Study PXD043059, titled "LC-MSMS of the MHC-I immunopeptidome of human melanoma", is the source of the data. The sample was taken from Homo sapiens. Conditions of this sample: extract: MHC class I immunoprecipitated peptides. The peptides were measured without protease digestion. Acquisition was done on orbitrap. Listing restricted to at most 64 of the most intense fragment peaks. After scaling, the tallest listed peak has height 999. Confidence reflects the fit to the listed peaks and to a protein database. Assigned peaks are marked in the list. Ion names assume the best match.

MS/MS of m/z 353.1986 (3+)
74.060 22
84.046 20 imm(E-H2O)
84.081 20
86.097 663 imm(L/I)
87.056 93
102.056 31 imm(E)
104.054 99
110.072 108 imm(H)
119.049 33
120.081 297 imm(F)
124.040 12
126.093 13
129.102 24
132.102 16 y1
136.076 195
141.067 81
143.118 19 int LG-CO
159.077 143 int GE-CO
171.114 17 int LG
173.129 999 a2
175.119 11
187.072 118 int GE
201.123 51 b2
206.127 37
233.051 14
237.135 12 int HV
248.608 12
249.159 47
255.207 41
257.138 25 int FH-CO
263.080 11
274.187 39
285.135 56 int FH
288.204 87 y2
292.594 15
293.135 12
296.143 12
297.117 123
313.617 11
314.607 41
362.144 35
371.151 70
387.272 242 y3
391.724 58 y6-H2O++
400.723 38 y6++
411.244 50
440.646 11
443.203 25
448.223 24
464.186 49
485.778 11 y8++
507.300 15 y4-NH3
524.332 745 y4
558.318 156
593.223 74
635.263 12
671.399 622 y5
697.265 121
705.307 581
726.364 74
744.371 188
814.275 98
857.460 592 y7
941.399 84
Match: SLGEFHVRL
Confidence: 0.99
Modified residues: none
Elemental formula: C48H76N14O13
Error: +2.2 ppm
Backbone bonds with an ion: 8 of 8
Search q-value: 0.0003
Residues whose order the peaks leave open: none